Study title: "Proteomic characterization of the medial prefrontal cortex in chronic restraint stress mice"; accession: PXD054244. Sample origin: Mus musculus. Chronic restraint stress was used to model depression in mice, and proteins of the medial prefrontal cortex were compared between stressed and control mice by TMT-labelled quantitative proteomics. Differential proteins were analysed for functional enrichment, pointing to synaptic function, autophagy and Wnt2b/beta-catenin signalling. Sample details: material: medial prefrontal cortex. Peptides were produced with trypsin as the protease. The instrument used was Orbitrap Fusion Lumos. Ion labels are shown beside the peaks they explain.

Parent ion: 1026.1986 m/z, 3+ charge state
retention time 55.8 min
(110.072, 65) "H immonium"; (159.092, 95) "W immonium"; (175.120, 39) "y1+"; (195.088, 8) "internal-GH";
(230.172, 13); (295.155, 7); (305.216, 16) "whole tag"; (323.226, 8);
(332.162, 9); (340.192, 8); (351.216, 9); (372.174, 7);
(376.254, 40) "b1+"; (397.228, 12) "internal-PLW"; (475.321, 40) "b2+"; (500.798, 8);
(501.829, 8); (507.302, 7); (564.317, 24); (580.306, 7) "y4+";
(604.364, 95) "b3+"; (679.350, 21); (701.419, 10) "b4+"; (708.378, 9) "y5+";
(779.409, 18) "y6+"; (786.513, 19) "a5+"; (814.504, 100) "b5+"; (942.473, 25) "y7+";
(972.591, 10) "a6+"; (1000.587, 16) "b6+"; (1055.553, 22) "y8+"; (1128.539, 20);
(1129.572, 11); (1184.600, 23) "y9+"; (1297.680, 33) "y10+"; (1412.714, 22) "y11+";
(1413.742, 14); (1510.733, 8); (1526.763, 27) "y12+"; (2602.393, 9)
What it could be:
1. (tmtpro)-AVEPLWVEGAGHNDIELYAQYLER, probability 99%
Chemical formula: C134[13C]7H211N33[15N]2O42
Theoretical neutral mass: 3075.5626 Da
Bond coverage: 16 of 23
From protein: Alpha/beta hydrolase domain-containing protein 17C (Abhd17c, Q8VCV1)
Position in protein: 285-308
Organism: Mus musculus
Observed mass: 3075.574 Da
Residues the ladder does not order: V7-H12, Y21-E23